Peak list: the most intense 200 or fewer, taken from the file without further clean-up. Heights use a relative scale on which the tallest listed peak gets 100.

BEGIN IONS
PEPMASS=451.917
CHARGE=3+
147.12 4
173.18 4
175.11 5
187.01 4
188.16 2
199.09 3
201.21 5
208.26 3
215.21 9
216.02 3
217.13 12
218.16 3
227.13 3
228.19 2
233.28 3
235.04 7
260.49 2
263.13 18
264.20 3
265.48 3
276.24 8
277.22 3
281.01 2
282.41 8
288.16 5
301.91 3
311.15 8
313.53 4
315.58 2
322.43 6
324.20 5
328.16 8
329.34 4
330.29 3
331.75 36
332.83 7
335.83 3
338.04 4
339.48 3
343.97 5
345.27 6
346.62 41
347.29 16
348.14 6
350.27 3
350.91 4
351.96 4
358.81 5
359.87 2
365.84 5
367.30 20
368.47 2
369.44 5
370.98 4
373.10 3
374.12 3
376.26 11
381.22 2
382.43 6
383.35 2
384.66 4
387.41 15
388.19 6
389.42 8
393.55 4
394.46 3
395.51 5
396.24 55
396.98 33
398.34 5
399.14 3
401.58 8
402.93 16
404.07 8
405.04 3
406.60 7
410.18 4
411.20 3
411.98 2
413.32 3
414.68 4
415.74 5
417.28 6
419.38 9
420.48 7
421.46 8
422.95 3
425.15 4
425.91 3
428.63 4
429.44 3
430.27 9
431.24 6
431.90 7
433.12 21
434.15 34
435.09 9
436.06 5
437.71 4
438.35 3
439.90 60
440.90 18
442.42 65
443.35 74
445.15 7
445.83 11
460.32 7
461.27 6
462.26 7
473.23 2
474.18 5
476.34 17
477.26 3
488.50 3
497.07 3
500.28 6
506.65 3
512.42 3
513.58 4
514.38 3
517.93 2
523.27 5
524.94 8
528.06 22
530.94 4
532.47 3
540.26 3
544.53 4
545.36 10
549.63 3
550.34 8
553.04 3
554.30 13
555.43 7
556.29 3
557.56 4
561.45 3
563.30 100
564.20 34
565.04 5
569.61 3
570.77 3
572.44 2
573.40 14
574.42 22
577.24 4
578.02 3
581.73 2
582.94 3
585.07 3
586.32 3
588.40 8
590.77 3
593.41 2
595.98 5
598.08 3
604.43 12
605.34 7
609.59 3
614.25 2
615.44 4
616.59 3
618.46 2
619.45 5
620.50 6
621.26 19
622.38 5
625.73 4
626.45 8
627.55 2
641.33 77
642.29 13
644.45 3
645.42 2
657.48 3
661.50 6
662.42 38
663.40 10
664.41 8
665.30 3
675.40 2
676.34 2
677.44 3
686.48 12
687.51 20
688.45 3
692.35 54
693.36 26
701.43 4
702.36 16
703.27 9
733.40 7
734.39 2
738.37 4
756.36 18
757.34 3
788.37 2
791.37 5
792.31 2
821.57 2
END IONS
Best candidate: AHVLEAAVSSLEK
Assignment confidence: very strong, 99%
Modifications: none | Calculated mass: 1352.7300 Da | Matched intensity: 33% | Bonds covered: 7 of 12 | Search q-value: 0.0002 | Species: Ceratopteris richardii | Residues the ladder does not order: A1-H2, V3-E5, S10-E12
Fragment ions: 311.15: b6++ | 331.75: y6++ | 346.62: b7++ | 367.30: y7++ | 387.41: b8-H2O++ | 396.24: b8++ | 402.93: y8++ | 439.90: b9++ | 476.34: y4 | 477.26: y4 M+1 | 545.36: y5-H2O | 563.30: y5 | 564.20: y5 M+1 | 573.40: y11++ | 604.43: b12++ | 621.26: b6 | 622.38: b6 M+1 | 662.42: y6 | 663.40: y6 M+1 | 692.35: b7 | 693.36: b7 M+1

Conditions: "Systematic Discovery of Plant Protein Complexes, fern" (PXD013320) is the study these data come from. Origin (species): Ceratopteris richardii. Recorded for this sample: run type: fraction series; material: frond extract; extract: native extract, size exclusion chromatography. The digestion used trypsin. MS/MS acquired on Orbitrap Fusion. Fragment masses are of low resolution, good to about 0.5 m/z.